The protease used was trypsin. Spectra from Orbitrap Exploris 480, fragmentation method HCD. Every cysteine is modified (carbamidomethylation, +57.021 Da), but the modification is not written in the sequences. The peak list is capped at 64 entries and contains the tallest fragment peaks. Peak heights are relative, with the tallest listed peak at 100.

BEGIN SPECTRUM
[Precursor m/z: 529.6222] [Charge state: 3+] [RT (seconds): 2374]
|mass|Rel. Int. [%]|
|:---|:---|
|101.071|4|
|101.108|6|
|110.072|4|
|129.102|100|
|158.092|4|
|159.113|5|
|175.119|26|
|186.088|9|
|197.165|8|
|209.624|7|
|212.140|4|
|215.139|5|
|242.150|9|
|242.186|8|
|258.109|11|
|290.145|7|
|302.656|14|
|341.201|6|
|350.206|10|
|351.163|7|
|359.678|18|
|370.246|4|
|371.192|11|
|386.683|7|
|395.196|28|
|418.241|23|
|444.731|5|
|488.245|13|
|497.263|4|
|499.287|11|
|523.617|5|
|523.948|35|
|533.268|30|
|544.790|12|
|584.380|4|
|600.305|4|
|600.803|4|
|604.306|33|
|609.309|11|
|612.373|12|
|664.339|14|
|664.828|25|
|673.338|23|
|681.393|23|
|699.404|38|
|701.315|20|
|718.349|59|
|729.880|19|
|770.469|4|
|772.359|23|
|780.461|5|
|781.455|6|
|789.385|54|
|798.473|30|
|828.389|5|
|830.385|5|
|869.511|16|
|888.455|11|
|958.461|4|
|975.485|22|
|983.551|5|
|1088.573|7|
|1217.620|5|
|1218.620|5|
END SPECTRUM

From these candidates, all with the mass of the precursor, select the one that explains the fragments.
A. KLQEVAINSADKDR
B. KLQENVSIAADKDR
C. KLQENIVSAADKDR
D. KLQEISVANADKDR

D

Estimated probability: 99%
Interpreted peaks:
y(1): 175.119
y(2): 290.145
y(3): 418.241
y(3)++: 209.624
y(4): 533.268
y(5): 604.306
y(5)++: 302.656
y(6): 718.349
y(6)++: 359.678
y(7): 789.385
y(7)++: 395.196
y(8): 888.455
y(8)++: 444.731
y(9): 975.485
y(9)++: 488.245
y(10): 1088.573
y(10)++: 544.790
y(11): 1217.620
y(11)++: 609.309
y(12)++: 673.338
y(13)++: 729.880
b(2): 242.186
b(3): 370.246
b(4): 499.287
b(5): 612.373
b(6): 699.404
b(6)++: 350.206
b(7): 798.473
b(8): 869.511
b(9): 983.551
y(1)-NH3: 158.092
y(6)-NH3: 701.315
y(6)-NH3++: 351.163
y(7)-NH3: 772.359
y(7)-NH3++: 386.683
y(9)-NH3: 958.461
y(11)-H2O++: 600.305
y(12)-H2O++: 664.339
y(12)-NH3++: 664.828
b(6)-H2O: 681.393
b(6)-H2O++: 341.201
b(7)-H2O: 780.461
a(1): 101.108
a(5): 584.380
parent-H2O+++: 523.617
parent-NH3+++: 523.948
int AN: 186.088
int LQ: 242.150
int QE: 258.109
int LQE: 371.192
immonium Q: 101.071
y(11)-H2O++ 13C: 600.803
y(11) 13C: 1218.620